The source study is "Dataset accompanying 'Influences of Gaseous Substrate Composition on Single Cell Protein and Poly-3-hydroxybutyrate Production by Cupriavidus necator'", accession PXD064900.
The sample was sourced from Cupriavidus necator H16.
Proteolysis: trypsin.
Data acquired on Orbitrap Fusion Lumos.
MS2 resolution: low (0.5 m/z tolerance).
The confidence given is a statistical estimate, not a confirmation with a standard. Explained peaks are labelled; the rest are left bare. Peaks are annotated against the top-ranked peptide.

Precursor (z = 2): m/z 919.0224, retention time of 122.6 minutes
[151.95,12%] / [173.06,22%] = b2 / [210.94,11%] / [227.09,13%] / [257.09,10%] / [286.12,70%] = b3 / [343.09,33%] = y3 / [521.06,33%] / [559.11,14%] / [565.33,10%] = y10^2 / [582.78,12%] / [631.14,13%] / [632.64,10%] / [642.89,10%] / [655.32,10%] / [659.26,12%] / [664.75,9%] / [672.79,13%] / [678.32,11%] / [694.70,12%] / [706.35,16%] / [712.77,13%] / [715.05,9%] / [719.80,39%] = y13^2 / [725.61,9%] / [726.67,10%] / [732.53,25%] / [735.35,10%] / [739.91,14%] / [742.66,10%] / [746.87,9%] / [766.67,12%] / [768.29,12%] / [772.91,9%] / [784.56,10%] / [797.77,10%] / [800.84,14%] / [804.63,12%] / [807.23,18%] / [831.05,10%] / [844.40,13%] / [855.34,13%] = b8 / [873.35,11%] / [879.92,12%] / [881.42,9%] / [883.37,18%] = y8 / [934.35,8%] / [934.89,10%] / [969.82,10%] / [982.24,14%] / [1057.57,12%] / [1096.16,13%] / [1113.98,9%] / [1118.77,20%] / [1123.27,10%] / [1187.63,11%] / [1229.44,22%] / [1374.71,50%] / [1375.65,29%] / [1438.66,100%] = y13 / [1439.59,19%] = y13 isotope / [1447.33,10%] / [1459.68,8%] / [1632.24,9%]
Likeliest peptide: TALIPLVM[Oxidation]VVNNNVPAR
ID confidence: 0.99
Runners-up: none close
Formula: C81H141N23O23S
Calculated monoisotopic mass: 1836.0291 Da
Precursor mass error: +0.6 ppm
Cleavages seen: 7 of 16
Taxon: Cupriavidus necator
Observed mass: 1836.030 Da
Order taken from the database: T1-A2, P5-V7, V10-V14, P15-R17